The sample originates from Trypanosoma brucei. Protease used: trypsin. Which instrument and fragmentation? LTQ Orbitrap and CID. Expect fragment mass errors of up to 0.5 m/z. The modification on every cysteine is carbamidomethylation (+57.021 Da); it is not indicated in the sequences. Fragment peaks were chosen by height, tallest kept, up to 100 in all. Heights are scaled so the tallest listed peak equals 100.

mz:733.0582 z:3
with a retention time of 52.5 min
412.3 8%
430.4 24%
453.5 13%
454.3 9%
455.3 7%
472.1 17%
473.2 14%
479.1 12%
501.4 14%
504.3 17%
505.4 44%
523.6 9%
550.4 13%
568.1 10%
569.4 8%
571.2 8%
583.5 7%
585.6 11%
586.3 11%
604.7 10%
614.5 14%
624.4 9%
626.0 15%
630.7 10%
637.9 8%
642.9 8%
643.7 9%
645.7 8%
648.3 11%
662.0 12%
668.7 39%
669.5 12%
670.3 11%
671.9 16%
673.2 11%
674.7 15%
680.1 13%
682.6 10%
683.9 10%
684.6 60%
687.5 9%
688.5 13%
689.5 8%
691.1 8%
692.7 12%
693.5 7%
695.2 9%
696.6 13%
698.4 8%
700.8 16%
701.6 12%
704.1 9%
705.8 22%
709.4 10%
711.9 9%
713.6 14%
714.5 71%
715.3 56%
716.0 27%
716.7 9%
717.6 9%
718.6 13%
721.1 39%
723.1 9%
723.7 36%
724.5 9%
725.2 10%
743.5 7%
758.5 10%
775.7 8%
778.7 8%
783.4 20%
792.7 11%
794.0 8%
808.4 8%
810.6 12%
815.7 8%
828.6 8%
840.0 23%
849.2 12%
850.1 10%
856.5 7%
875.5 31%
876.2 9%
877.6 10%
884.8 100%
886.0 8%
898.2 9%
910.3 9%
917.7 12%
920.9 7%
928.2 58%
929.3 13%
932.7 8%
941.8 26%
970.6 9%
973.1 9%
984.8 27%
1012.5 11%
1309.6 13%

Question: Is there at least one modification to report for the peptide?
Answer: Negative.

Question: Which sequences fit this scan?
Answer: {"AGTLSPEELEKISEVIADPAK": "very strong, 99%"}

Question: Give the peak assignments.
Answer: 884.8 y16++ or b17++; 928.2 y17++; 505.4 b10-H2O++; 875.5 b17-H2O++ or y16-H2O++; 984.8 y18++; 430.4 y4+ or b5+; 501.4 y5+; 713.6 y7+; 614.5 y6+; 849.2 b16++; 792.7 b15++; 586.3 y11++; 412.3 b5-H2O+ or y4-H2O+

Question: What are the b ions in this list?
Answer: b15 and b16.

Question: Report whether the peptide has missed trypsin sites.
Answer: 1 missed, following K11.

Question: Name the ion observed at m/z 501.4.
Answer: The peak at m/z 501.4 is the ion y5+, which here means the last 5 residues (ADPAK), charge 1+.

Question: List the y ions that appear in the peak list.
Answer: y5, y6, y7, y11, y17 and y18.